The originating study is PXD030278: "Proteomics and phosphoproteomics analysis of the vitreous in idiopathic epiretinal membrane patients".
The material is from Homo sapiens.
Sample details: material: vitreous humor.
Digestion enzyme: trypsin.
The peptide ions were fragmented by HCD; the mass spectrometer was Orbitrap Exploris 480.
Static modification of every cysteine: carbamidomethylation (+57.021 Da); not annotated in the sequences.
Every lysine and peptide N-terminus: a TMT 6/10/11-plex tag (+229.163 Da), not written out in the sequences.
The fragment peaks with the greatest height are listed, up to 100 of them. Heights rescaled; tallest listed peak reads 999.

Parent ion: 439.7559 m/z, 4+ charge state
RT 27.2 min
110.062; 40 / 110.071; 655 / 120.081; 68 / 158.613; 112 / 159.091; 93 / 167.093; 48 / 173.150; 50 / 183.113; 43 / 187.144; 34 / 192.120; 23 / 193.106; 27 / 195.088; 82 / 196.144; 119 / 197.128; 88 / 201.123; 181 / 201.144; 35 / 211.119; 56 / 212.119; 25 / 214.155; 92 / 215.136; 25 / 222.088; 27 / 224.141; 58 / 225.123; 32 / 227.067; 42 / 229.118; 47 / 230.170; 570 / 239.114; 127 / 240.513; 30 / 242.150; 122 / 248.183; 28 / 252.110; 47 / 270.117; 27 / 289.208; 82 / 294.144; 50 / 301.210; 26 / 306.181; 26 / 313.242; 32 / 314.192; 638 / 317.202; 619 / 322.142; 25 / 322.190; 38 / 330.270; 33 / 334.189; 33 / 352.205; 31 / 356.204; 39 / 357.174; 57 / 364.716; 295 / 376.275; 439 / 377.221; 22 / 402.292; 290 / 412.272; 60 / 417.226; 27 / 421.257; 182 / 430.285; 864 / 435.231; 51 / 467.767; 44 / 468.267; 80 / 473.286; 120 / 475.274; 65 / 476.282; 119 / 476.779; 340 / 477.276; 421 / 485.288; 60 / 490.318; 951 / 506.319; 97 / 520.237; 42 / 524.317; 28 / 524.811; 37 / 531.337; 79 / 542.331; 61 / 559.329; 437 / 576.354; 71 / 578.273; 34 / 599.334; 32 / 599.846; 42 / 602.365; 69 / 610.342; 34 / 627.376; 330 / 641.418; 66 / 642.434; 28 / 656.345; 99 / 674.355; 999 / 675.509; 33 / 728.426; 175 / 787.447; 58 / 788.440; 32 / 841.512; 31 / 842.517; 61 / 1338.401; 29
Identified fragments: 376.275 -> y1 +K; 490.318 -> y2 +N; 627.376 -> y3 +H; 314.192 -> y3^2; 728.426 -> y4 +T; 364.716 -> y4^2; 841.512 -> y5 +L; 421.257 -> y5^2; 485.288 -> y6^2 +Q; 317.202 -> b1 +S; 430.285 -> b2 +L; 559.329 -> b3 +E; 674.355 -> b4 +D; 787.447 -> b5 +L; 473.286 -> y2-NH3; 356.204 -> y4-NH3^2; 476.282 -> y6-H2O^2; 476.779 -> y6-NH3^2; 412.272 -> b2-H2O; 656.345 -> b4-H2O; 289.208 -> a1; 402.292 -> a2; 531.337 -> a3; 201.123 -> internal-DL-CO; 211.119 -> internal-TH-CO; 214.155 -> internal-LQ-CO; 229.118 -> internal-DL; 239.114 -> internal-TH; 242.150 -> internal-LQ; 252.110 -> internal-HN; 357.174 -> internal-DLQ; 110.071 -> imm. H; 230.170 -> tag ion
First choice: SLEDLQLTHNK, 99%
Molecular formula: C71[13C]8H132N18[15N]2O24
Calculated mass: 1754.9932 Da
Precursor mass error: +0.7 ppm
Backbone bonds with an ion: 10 of 10
Organism: Homo sapiens